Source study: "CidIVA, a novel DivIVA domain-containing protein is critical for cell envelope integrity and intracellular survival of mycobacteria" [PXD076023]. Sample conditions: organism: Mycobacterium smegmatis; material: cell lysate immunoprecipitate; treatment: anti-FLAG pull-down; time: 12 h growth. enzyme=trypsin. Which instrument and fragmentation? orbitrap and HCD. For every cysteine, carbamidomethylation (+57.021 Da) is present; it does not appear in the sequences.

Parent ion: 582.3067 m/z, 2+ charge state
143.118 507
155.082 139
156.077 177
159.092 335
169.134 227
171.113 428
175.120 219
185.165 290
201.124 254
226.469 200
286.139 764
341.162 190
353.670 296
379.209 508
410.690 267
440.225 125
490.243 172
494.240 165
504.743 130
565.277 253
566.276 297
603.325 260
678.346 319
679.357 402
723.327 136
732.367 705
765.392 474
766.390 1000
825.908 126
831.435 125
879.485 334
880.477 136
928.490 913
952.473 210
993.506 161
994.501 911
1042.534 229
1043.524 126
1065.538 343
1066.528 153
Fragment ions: y1 +R 175.120, y3 +FG 379.209, y4 +D 494.240, y5 +A 565.277, y6 +L 678.346, y7 +S 765.392, y9 +DL 993.506, b2 +VA 171.113, b3 +D 286.139, a2 143.118
Likeliest peptide: VADLSLADFGR - 0.99
Error: +0.5 ppm | Share of listed intensity explained: 29% | Neutral mass: 1162.599 Da | Order not fixed by the main ion series: V1-A2, F9-G10